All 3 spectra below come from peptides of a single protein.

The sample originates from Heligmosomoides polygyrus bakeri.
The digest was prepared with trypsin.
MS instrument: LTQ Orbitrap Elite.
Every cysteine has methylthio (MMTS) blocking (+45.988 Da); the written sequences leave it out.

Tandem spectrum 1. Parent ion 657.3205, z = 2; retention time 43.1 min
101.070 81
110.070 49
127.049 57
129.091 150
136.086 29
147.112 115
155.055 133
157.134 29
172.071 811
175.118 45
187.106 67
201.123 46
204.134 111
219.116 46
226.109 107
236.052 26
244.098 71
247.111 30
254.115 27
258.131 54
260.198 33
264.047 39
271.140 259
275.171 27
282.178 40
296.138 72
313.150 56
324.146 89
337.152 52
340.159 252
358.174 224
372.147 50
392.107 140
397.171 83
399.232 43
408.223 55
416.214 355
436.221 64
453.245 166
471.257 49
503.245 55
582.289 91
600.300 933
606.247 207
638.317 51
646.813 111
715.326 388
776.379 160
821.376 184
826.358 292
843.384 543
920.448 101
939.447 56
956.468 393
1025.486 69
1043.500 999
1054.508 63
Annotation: imm Q at 101.070, y1 at 147.112, b2 at 172.071, y2-NH3 at 187.106, int SI at 201.123, y2 at 204.134, b3-NH3 at 254.115, b3 at 271.140, b4-H2O at 340.159, b4 at 358.174, int DPSP at 397.171, y4 at 416.214, b5-H2O at 453.245, b5 at 471.257, y5 at 503.245, b6-NH3 at 582.289, y6 at 600.300, y7 at 715.326, y8-NH3 at 826.358, y8 at 843.384, y9-NH3 at 939.447, y9 at 956.468, y10-H2O at 1025.486, y10 at 1043.500
Candidate: GNVSIQDPSPDGK, probability 0.99

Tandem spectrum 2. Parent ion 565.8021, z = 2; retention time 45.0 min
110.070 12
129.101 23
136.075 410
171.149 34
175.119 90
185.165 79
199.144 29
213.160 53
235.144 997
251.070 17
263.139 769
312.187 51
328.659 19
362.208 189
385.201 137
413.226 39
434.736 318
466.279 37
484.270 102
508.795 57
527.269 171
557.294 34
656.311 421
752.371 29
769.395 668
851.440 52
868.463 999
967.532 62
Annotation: imm H at 110.070, imm Y at 136.075, int VV-CO at 171.149, y1 at 175.119, int VL-CO at 185.165, int VV at 199.144, int VL at 213.160, a2 at 235.144, b2 at 263.139, y5^2 at 328.659, b3 at 362.208, y6^2 at 385.201, y3 at 413.226, y7^2 at 434.736, y8^2 at 484.270, y4 at 527.269, p-NH3^2 at 557.294, y5 at 656.311, y6-NH3 at 752.371, y6 at 769.395, y7-NH3 at 851.440, y7 at 868.463, y8 at 967.532
Candidate: YVVLENTHR, probability 0.99

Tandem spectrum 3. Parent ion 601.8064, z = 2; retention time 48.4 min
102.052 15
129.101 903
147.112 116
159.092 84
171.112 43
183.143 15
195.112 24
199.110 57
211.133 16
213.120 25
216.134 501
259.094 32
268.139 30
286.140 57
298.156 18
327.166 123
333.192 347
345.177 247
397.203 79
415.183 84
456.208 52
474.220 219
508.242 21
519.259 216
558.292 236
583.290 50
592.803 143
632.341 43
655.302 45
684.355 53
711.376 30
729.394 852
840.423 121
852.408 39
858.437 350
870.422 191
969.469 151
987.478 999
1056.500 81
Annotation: y1-H2O at 129.101, y1 at 147.112, imm W at 159.092, int IG at 171.112, b2-NH3 at 199.110, b2 at 216.134, int EE at 259.094, b5^2 at 286.140, b3-H2O at 327.166, y2 at 333.192, b3 at 345.177, b4-H2O at 456.208, b4 at 474.220, y4 at 519.259, y9^2 at 558.292, int PIGEW at 583.290, p-H2O^2 at 592.803, y5 at 632.341, b6 at 684.355, y6-H2O at 711.376, y6 at 729.394, y7-H2O at 840.423, b8-H2O at 852.408, y7 at 858.437, b8 at 870.422, y8-H2O at 969.469, y8 at 987.478, b9 at 1056.500
Candidate: SKEEPIGEWK, probability 0.99

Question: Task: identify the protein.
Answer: Intermediate filament protein A (HPBE_LOCUS11501, A0A3P8CL22).

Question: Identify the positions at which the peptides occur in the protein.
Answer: GNVSIQDPSPDGK (465-477), YVVLENTHR (478-486), SKEEPIGEWK (487-496).

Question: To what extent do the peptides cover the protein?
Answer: The sequence coverage is 32 of 578 residues, equal to 6%.